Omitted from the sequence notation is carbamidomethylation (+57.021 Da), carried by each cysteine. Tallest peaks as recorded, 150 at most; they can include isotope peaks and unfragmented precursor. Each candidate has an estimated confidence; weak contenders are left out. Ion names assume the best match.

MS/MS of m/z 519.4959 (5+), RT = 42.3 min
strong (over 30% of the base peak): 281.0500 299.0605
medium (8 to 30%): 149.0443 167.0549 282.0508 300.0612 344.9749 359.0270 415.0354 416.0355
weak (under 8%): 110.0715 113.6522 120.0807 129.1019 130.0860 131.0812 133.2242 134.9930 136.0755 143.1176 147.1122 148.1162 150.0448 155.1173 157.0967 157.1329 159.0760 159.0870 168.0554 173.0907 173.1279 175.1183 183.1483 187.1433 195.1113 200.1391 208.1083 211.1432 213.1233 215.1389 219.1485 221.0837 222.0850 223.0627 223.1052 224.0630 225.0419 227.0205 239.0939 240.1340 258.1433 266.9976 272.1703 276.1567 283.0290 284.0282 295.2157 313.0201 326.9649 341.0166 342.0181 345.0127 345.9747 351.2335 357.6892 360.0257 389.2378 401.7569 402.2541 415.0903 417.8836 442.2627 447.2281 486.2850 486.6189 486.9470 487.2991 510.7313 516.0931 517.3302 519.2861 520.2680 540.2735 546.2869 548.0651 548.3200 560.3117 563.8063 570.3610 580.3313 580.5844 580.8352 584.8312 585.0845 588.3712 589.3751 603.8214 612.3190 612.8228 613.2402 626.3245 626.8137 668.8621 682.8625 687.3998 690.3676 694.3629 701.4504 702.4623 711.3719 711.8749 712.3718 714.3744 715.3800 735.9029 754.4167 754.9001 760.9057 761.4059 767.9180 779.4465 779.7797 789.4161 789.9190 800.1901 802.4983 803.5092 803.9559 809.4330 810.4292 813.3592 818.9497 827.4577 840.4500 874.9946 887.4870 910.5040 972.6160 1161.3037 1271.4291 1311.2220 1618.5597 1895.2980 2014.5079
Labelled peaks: 110.07 is imm(H), 120.08 is imm(F), 129.10 is y1-H2O, 130.09 is y1-NH3, 131.08 is a2, 147.11 is y1, 148.12 is y1 iso1, 159.08 is b2, 240.13 is b3-H2O, 258.14 is b3, 276.16 is y2, 351.23 is y6^2, 389.24 is y3, 401.76 is y7^2, 516.09 is prec-NH3^5, 517.33 is y4, 570.36 is y5-H2O, 588.37 is y5, 589.38 is y5 iso1, 701.45 is y6, 779.45 is y21^3, 779.78 is y21^3 iso1, 802.50 is y7
Possible sequences:
1) TGVFSTRSPHRPNAIGLTLAKLEK (0.90)
PTMs: none
Formula: C115H193N35O33
Bond coverage: 9 of 23
Measured neutral mass: 2592.443 Da
Order taken from the database: T1-G2, F4-L17

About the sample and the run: Taxonomy: Homo sapiens. Digestion was done with trypsin. Which fragmentation method? HCD.